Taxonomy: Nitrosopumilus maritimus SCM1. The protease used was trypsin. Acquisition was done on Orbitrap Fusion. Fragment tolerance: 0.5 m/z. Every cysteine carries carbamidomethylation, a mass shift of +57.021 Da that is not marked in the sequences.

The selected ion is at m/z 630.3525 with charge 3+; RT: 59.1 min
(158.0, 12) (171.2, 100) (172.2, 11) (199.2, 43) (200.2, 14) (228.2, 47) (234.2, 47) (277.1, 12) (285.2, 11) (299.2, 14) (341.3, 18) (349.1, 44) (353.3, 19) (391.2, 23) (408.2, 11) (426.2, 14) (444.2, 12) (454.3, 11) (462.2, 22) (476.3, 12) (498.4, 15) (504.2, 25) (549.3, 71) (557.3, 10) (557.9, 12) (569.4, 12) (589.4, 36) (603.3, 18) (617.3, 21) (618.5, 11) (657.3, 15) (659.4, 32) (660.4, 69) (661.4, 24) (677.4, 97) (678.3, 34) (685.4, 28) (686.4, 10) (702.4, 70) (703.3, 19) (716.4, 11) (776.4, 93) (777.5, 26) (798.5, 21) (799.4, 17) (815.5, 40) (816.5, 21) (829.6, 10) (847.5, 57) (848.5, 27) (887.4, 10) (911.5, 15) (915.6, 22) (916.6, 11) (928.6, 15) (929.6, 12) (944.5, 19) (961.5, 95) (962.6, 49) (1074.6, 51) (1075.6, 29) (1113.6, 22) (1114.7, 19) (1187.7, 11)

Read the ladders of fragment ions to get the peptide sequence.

At charge 3+, a precursor m/z of 630.3525 gives a neutral mass of 1888.036 Da.

The y series goes from the C-terminus, and its starting value is water plus a proton (19.018):
y2 234.2: +215.2 = a gap that could be K/Q + S, or N + T
y3 349.1: +114.9 = D
y4 462.2: +113.1 = L/I
y5 549.3: +87.1 = S
y6 677.4: +128.1 = K/Q
y7 776.4: +99.0 = V
y8 847.5: +71.1 = A
y9 961.5: +114.0 = N
y10 1074.6: +113.1 = L/I
y11 1187.7: +113.1 = L/I
Delta (MH+ - last y): 701.3 = an unread stretch

b ions read from the N-terminal end; the starting point is a proton (1.007):
b2 199.2: +198.2 = a gap that could be P + T, or V + V
b ion 589.4: +390.2 = an unread stretch
b ion 702.4: +113.0 = L/I
b ion 815.5: +113.1 = L/I
b ion 928.6: +113.1 = L/I
b ion 1113.6: +185.0 = a gap that could be A + N, or G + K/Q

Partial sequence: [198.2][390.2]LLLNAV(K/Q)SLD[215.2]. Each L may be isoleucine.

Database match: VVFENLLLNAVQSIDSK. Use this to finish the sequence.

- VV: calculated 198.137, observed 198.2
- FEN: calculated 390.154, observed 390.2
- SK: calculated 215.127, observed 215.2
Its calculated mass is 1888.031 Da, and the precursor gives 1888.036.

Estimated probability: 0.99
Matched peaks: 171.2 (a2); 199.2 (b2); 234.2 (y2); 349.1 (y3); 462.2 (y4); 549.3 (y5); 557.3 (b10²⁺); 589.4 (b5); 659.4 (y6-H2O); 660.4 (y6-NH3); 661.4 (y6-NH3 13C); 677.4 (y6); 678.3 (y6 13C); 685.4 (b6-NH3); 686.4 (b6-NH3 13C); 702.4 (b6); 703.3 (b6 13C); 776.4 (y7); 777.5 (y7 13C); 798.5 (b7-NH3); 815.5 (b7); 816.5 (b7 13C); 847.5 (y8); 848.5 (y8 13C); 928.6 (b8); 944.5 (y9-NH3); 961.5 (y9); 962.6 (y9 13C); 1074.6 (y10); 1075.6 (y10 13C); 1113.6 (b10); 1114.7 (b10 13C); 1187.7 (y11)